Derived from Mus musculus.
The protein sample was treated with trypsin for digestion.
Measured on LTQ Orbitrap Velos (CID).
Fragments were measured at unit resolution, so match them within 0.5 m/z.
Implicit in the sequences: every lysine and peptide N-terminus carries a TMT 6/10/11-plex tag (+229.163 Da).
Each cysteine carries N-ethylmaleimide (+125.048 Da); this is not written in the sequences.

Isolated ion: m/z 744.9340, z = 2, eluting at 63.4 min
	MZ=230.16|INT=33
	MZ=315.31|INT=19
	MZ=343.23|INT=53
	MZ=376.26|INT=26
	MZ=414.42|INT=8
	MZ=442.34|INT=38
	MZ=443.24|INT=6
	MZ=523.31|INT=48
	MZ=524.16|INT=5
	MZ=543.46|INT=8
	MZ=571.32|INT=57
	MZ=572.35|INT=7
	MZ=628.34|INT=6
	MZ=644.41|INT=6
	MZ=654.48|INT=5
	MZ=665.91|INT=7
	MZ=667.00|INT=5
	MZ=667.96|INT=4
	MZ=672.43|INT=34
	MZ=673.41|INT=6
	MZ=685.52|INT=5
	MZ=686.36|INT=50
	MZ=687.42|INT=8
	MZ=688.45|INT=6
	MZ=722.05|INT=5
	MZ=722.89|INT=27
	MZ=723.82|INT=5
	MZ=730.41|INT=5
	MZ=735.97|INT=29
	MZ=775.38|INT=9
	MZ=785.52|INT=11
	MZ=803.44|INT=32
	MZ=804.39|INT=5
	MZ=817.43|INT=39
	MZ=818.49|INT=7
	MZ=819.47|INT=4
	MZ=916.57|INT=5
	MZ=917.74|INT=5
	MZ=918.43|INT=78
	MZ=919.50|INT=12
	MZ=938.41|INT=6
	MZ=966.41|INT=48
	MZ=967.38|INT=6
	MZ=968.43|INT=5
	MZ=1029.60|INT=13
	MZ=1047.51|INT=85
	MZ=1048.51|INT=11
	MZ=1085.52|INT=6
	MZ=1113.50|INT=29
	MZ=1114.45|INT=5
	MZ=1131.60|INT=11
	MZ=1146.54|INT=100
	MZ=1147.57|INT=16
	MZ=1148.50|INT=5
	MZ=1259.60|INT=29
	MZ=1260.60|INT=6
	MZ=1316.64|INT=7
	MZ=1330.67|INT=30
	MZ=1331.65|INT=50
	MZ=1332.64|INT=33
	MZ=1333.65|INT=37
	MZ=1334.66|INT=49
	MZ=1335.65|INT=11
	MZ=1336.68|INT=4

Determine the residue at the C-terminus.
Lysine, written K.

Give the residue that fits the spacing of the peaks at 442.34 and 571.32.
The match is glutamate (E): gap 128.98, residue mass 129.04.

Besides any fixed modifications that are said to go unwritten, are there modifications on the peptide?
Modifications to report: none.

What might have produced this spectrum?
LVETMYFK (very high)

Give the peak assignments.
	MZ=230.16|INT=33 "none"
	MZ=315.31|INT=19 "a1"
	MZ=343.23|INT=53 "b1"
	MZ=376.26|INT=26 "y1"
	MZ=414.42|INT=8 "a2"
	MZ=442.34|INT=38 "b2"
	MZ=443.24|INT=6 "b2+i"
	MZ=523.31|INT=48 "y2"
	MZ=524.16|INT=5 "y2+i"
	MZ=543.46|INT=8 "a3"
	MZ=571.32|INT=57 "b3"
	MZ=572.35|INT=7 "b3+i"
	MZ=628.34|INT=6 "none"
	MZ=644.41|INT=6 "a4"
	MZ=654.48|INT=5 "b4-H2O"
	MZ=665.91|INT=7 "none"
	MZ=667.00|INT=5 "none"
	MZ=667.96|INT=4 "none"
	MZ=672.43|INT=34 "b4"
	MZ=673.41|INT=6 "b4+i"
	MZ=685.52|INT=5 "none"
	MZ=686.36|INT=50 "y3"
	MZ=687.42|INT=8 "y3+i"
	MZ=688.45|INT=6 "none"
	MZ=722.05|INT=5 "none"
	MZ=722.89|INT=27 "none"
	MZ=723.82|INT=5 "none"
	MZ=730.41|INT=5 "none"
	MZ=735.97|INT=29 "p-H2O^2"
	MZ=775.38|INT=9 "a5"
	MZ=785.52|INT=11 "b5-H2O"
	MZ=803.44|INT=32 "b5"
	MZ=804.39|INT=5 "b5+i"
	MZ=817.43|INT=39 "y4"
	MZ=818.49|INT=7 "y4+i"
	MZ=819.47|INT=4 "none"
	MZ=916.57|INT=5 "none"
	MZ=917.74|INT=5 "none"
	MZ=918.43|INT=78 "y5"
	MZ=919.50|INT=12 "y5+i"
	MZ=938.41|INT=6 "a6"
	MZ=966.41|INT=48 "b6"
	MZ=967.38|INT=6 "b6+i"
	MZ=968.43|INT=5 "none"
	MZ=1029.60|INT=13 "none"
	MZ=1047.51|INT=85 "y6"
	MZ=1048.51|INT=11 "y6+i"
	MZ=1085.52|INT=6 "a7"
	MZ=1113.50|INT=29 "b7"
	MZ=1114.45|INT=5 "b7+i"
	MZ=1131.60|INT=11 "none"
	MZ=1146.54|INT=100 "y7"
	MZ=1147.57|INT=16 "y7+i"
	MZ=1148.50|INT=5 "none"
	MZ=1259.60|INT=29 "none"
	MZ=1260.60|INT=6 "none"
	MZ=1316.64|INT=7 "none"
	MZ=1330.67|INT=30 "none"
	MZ=1331.65|INT=50 "none"
	MZ=1332.64|INT=33 "none"
	MZ=1333.65|INT=37 "none"
	MZ=1334.66|INT=49 "none"
	MZ=1335.65|INT=11 "none"
	MZ=1336.68|INT=4 "none"

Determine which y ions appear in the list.
y1, y2, y3, y4, y5, y6 and y7.

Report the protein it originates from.
Transmembrane protein 135 (Tmem135, Q9CYV5), residues 357 to 364.